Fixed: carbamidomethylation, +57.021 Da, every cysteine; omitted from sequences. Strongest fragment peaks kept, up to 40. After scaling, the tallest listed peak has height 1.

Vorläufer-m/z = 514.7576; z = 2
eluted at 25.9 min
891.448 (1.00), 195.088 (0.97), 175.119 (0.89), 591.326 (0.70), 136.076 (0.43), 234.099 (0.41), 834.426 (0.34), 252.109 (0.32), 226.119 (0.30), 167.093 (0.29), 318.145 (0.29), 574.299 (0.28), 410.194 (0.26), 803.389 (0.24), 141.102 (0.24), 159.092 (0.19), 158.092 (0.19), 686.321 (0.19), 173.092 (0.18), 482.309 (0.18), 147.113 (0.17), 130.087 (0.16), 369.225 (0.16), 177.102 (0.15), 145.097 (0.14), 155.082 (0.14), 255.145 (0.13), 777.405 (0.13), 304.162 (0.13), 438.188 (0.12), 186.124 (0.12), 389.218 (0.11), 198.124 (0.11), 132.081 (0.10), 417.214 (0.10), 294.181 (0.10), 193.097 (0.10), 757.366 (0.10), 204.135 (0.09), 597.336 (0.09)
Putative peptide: HGGWPGYVR (0.99)
Modifications: none
Theoretical neutral mass: 1027.4988 Da
Fragment ions:
  136.08 imm Y
  155.08 internal-PG
  158.09 y1-NH3
  159.09 imm W
  167.09 a2
  175.12 y1
  195.09 b2
  234.10 b3-H2O
  252.11 b3
  318.15 internal-PGY
  410.19 a4
  417.21 internal-PGYV
  438.19 b4
  574.30 y5-NH3
  591.33 y5
  777.41 y6
  834.43 y7
  891.45 y8

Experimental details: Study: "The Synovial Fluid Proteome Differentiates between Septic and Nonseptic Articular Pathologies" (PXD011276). Organism of origin: Equus caballus. Conditions of this sample: material: synovial fluid; health: osteochondrosis; extract: ProteoMiner low-abundance protein enrichment, on-bead tryptic digest. Digestion of the proteins employed trypsin. Mass spectrometer used: Q Exactive.